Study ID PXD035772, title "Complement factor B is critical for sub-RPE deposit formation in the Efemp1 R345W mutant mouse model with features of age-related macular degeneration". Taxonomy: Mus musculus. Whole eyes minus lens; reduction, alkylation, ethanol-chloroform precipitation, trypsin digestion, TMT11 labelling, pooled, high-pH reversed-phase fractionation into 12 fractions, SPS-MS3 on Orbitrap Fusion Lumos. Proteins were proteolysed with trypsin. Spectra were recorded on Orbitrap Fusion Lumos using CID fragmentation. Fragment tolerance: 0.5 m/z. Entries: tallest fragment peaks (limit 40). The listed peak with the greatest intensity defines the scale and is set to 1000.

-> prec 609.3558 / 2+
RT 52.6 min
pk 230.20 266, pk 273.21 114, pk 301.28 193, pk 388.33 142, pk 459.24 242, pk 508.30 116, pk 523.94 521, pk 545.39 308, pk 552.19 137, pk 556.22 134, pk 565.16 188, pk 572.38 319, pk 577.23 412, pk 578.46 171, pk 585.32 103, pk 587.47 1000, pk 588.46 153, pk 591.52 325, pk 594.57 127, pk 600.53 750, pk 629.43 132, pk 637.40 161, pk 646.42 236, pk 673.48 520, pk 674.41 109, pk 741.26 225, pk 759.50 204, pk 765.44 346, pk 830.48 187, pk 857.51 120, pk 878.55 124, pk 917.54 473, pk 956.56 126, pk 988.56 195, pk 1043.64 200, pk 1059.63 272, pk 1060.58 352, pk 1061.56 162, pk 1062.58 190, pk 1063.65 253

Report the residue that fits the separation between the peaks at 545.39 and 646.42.
The gap equals 101.03 and corresponds to threonine (T), which has a residue mass of 101.05.

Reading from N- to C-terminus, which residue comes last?
Arginine (R)

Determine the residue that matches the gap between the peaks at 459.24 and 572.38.
The difference is 113.14, which corresponds to leucine or isoleucine (L/I), residue mass 113.08.

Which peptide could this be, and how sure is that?
(tmt)-ASAITPSVSR (0.99)

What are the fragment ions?
a1 or y5^2 at 273.21 | b1 at 301.28 | b2 at 388.33 | b3 at 459.24 | y5 at 545.39 | b4 at 572.38 | p-H2O^2 at 600.53 | y6-NH3 at 629.43 | y6 at 646.42 | b5 at 673.48 | b5+i at 674.41 | y7 at 759.50 | y8 at 830.48 | b7 at 857.51 | y9 at 917.54 | b8 at 956.56 | b9 at 1043.64

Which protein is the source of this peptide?
Keratin, type II cytoskeletal 5 (Krt5, Q922U2), residues 20 to 29; it is shared, with other genes numbering 1.

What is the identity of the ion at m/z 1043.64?
The peak at m/z 1043.64 is b9: the first 9 residues (ASAITPSVS), charge 1+.

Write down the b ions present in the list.
b1, b2, b3, b4, b5, b7, b8 and b9.

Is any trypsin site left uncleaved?
It has none.